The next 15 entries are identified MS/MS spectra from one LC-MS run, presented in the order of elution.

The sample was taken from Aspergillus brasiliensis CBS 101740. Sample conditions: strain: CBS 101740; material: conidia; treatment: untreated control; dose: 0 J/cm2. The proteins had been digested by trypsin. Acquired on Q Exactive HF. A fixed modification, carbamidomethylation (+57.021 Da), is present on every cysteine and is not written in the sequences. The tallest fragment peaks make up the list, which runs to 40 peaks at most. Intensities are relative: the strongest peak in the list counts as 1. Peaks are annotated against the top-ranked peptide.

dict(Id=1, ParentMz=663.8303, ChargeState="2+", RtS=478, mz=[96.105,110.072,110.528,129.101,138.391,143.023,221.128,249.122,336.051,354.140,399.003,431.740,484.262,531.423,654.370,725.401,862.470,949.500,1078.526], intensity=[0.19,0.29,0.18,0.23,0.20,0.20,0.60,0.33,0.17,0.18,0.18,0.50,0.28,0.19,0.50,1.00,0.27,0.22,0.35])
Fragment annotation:
- 484.262: y_4
- 654.370: y_6
- 725.401: y_7
- 862.470: y_8
- 431.740: y_8++
- 949.500: y_9
- 1078.526: y_10
- 249.122: b_2
- 221.128: a_2
- 354.140: int ESH
- 110.072: immonium H
Plausible peptides:
  TFESHAGIAHTR 99%

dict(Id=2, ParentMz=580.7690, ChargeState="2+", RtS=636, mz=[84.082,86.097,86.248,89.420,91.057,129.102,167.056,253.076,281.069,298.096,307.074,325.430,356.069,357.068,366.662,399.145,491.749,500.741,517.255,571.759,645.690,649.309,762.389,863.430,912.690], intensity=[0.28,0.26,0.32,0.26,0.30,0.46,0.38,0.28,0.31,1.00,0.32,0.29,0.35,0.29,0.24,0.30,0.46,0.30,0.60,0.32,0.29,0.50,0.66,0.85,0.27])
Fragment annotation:
- 649.309: y_5
- 762.389: y_6
- 863.430: y_7
- 298.096: b_2
- 399.145: b_3
- 491.749: y_8-H2O++
- 571.759: prec-H2O++
- 86.097: immonium L/I
Plausible peptides:
  CHTILNCSR 90%

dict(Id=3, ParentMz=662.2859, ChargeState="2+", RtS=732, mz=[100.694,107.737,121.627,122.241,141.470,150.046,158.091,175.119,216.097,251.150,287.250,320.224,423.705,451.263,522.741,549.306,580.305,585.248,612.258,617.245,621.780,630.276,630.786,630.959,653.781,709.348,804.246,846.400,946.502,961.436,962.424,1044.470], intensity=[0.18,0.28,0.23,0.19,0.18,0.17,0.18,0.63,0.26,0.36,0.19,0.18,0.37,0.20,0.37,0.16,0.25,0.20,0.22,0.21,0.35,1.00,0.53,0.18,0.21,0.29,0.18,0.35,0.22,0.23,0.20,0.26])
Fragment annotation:
- 175.119: y_1
- 451.263: y_3
- 580.305: y_4
- 709.348: y_5
- 846.400: y_6
- 423.705: y_6++
- 961.436: y_7
- 216.097: b_2
- 158.091: y_1-NH3
- 1044.470: y_8-CH4SO
Plausible peptides:
  TNM(ox)DHEEYLR 99%

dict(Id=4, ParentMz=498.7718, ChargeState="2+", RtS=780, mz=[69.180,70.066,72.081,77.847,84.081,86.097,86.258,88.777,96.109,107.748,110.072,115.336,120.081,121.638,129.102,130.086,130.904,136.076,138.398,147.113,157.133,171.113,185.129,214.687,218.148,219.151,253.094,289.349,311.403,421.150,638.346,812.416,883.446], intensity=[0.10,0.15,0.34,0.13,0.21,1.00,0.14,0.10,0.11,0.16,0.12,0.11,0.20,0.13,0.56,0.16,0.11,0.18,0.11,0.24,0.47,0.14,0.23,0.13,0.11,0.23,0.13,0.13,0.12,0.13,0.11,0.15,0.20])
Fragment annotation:
- 147.113: y_1
- 218.148: y_2
- 638.346: y_6
- 812.416: y_8
- 883.446: y_9
- 185.129: b_2
- 129.102: y_1-H2O
- 130.086: y_1-NH3
- 157.133: a_2
- 171.113: int VA
- 72.081: immonium V
- 84.081: immonium K-NH3
- 86.097: immonium L/I
- 136.076: immonium Y
Plausible peptides:
  IASSTGYVAK 99%

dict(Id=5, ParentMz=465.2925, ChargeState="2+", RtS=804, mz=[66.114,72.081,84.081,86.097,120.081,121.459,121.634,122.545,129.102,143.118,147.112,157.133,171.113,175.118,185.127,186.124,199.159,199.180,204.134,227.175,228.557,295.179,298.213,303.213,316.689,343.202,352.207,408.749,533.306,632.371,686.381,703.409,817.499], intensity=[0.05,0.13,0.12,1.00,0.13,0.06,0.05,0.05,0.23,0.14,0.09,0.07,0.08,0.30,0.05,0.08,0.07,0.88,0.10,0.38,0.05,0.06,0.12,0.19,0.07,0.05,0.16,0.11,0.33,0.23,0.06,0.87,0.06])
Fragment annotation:
- 175.118: y_1
- 303.213: y_2
- 533.306: y_4
- 632.371: y_5
- 316.689: y_5++
- 703.409: y_6
- 352.207: y_6++
- 408.749: y_7++
- 227.175: b_2
- 298.213: b_3
- 686.381: y_6-NH3
- 343.202: y_6-H2O++
- 199.180: a_2
- 143.118: int AV-CO
- 157.133: int LA-CO
- 171.113: int AV
- 185.127: int LA
- 72.081: immonium V
- 84.081: immonium K-NH3
- 86.097: immonium L/I
Plausible peptides:
  LLAVTEKR 99%

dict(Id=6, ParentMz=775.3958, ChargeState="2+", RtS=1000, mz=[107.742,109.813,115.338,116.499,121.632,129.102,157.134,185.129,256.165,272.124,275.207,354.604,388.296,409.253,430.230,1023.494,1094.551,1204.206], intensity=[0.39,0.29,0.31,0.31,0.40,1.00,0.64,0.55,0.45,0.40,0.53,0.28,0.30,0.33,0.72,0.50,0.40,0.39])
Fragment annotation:
- 430.230: y_4
- 1023.494: y_9
- 1094.551: y_10
- 185.129: b_2
- 256.165: b_3
- 129.102: y_1-H2O
- 157.134: a_2
- 272.124: int AEA
Plausible peptides:
  AIAEAASQYSKPEGK 90%

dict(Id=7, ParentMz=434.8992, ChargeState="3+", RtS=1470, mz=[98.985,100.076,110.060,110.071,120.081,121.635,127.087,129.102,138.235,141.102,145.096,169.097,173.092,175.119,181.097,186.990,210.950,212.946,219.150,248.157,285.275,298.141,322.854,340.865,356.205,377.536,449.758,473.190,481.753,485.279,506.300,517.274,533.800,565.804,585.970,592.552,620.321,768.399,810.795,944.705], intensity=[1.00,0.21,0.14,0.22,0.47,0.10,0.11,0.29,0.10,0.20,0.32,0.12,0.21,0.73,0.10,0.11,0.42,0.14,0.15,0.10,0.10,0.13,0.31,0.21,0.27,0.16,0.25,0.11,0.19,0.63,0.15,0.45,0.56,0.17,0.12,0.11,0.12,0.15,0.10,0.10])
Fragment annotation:
- 175.119: y_1
- 481.753: y_7++
- 517.274: y_8++
- 565.804: y_9++
- 377.536: y_9+++
- 173.092: b_2
- 449.758: y_7-CH4SO++
- 485.279: y_8-CH4SO++
- 533.800: y_9-CH4SO++
- 145.096: a_2
- 298.141: int PAE
Plausible peptides:
  ATPAELEM(ox)IRR 90%

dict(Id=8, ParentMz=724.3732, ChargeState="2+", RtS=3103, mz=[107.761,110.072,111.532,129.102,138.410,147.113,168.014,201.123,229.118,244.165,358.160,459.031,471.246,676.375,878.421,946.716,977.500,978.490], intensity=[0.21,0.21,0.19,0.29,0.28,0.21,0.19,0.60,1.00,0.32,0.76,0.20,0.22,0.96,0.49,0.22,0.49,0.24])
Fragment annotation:
- 147.113: y_1
- 676.375: y_6
- 878.421: y_8
- 977.500: y_9
- 229.118: b_2
- 358.160: b_3
- 471.246: b_4
- 129.102: y_1-H2O
- 201.123: a_2
Plausible peptides:
  VEEIVSDPTMSLK 99%

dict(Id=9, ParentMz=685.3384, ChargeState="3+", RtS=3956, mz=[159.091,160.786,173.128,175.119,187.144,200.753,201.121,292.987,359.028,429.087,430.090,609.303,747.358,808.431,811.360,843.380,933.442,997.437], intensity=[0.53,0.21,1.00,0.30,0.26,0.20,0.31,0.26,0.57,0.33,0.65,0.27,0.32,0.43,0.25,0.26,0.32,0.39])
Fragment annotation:
- 175.119: y_1
- 609.303: y_5
- 811.360: y_7
- 997.437: y_8
- 201.121: b_2
- 747.358: y_7-CH4SO
- 933.442: y_8-CH4SO
- 173.128: a_2
- 159.091: immonium W
Plausible peptides:
  SINEKFPQLWSDLM(ox)SSR 90%

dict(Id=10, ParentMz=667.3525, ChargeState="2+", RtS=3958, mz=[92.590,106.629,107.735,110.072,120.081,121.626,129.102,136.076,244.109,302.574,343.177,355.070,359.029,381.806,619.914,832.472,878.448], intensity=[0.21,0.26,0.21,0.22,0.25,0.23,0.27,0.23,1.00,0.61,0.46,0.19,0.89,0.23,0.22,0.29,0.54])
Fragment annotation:
- 878.448: y_8
- 244.109: b_2
- 343.177: b_3
- 129.102: y_1-H2O
- 136.076: immonium Y
Plausible peptides:
  GWVIPAYTMAPK 90%

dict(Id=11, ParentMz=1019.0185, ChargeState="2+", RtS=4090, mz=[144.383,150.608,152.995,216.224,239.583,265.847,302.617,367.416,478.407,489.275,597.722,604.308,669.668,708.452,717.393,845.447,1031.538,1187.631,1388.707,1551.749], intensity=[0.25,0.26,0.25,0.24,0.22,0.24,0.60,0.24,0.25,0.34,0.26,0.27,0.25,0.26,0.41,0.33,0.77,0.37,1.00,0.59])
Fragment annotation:
- 489.275: y_4
- 604.308: y_5
- 717.393: y_6
- 845.447: y_7
- 1031.538: y_9
- 1187.631: y_11
- 1388.707: y_13
- 1551.749: y_14
Plausible peptides:
  TVGDLYNSGVSVQLDSLNR 90%

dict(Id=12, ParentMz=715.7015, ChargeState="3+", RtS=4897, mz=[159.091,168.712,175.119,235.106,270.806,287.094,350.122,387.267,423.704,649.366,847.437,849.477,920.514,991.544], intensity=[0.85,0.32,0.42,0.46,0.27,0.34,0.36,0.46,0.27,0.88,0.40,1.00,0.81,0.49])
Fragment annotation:
- 175.119: y_1
- 387.267: y_3
- 649.366: y_5
- 849.477: y_7
- 920.514: y_8
- 991.544: y_9
- 159.091: immonium W
Plausible peptides:
  LKQQYFWCAASLFDIVR 90%

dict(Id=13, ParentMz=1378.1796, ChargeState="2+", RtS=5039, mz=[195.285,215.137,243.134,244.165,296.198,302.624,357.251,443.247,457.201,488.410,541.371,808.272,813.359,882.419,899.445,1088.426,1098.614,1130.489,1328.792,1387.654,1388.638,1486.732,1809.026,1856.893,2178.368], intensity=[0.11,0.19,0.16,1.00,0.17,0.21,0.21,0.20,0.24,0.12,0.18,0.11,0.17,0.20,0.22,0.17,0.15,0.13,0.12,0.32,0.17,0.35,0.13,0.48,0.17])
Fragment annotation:
- 244.165: y_2
- 357.251: y_3
- 541.371: y_5
- 1098.614: y_10
- 1387.654: y_12
- 1486.732: y_13
- 1856.893: y_16
- 443.247: b_4
- 899.445: b_9
- 296.198: b_3-H2O
- 882.419: b_9-NH3
- 215.137: int TL
- 243.134: int LE
Plausible peptides:
  VTLELGGNDPCIVCEDVDIDAIIPK 90%

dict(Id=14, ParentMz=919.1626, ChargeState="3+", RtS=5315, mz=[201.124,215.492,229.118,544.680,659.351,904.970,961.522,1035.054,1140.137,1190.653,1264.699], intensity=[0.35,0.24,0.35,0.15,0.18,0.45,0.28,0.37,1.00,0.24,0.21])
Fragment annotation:
- 659.351: y_5
- 904.970: y_16++
- 961.522: y_17++
- 1035.054: y_18++
- 1140.137: y_20++
- 1190.653: y_21++
- 229.118: b_2
- 201.124: a_2
Plausible peptides:
  DIFTPLFLGAQLLVPAREDIQNER 90%

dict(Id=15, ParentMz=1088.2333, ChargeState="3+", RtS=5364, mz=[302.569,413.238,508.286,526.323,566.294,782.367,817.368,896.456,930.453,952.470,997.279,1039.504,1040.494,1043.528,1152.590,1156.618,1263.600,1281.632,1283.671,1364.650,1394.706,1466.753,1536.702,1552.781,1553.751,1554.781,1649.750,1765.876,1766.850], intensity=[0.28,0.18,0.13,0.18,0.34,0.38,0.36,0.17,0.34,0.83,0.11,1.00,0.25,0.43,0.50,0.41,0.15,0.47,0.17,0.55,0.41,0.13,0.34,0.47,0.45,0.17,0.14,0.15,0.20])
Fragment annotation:
- 566.294: y_4
- 782.367: y_6
- 952.470: y_8
- 1039.504: y_9
- 1152.590: y_10
- 1281.632: y_11
- 1394.706: y_12
- 1552.781: y_14
- 1765.876: y_17
- 817.368: b_7
- 930.453: b_8
- 1043.528: b_9
- 1156.618: b_10
- 1263.600: y_11-H2O
Plausible peptides:
  KPDDDFVLLINNLGGVSALELSGITDEVYR 90%
Further peaks fit a co-eluting peptide: AILDLIGDPEELWSDYGIR (2+, m/z 1088.05): b_4 413.238, y_4 508.286, b_5 526.323, y_11 1364.650, y_13 1536.702